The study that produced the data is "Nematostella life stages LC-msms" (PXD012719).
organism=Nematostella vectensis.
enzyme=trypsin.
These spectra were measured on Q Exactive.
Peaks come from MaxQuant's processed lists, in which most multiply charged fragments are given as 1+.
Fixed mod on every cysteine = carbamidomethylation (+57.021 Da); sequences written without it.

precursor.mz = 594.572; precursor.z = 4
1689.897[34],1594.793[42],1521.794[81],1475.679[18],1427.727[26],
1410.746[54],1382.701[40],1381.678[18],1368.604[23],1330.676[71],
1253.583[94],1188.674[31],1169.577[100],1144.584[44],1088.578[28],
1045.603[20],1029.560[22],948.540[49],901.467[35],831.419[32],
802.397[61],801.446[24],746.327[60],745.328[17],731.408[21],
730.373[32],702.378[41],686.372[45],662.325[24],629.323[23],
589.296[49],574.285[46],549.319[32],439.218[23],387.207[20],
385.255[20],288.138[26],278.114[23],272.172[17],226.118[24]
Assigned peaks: 439.218 is y3, 948.540 is y8, 1689.897 is y16, 549.319 is b5, 686.372 is b6, 1088.578 is b10, 387.207 is b11+++, 1330.676 is b13, 1427.727 is b14, 1594.793 is b16-NH3
Call: HLNALHPPAHANGPPSVLLYEK
ID confidence: 90%
Theoretical neutral mass: 2374.2546 Da
Intensity explained: 25%
Bonds covered: 7 of 21
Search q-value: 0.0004
Protein: SRP54-type proteins GTP-binding domain-containing protein (NEMVEDRAFT_v1g90575, A7RR36)
Location: 458-479
Stretches of unproven order: H1-L5, P7-H10, N12-G13, P15-L19, Y20-K22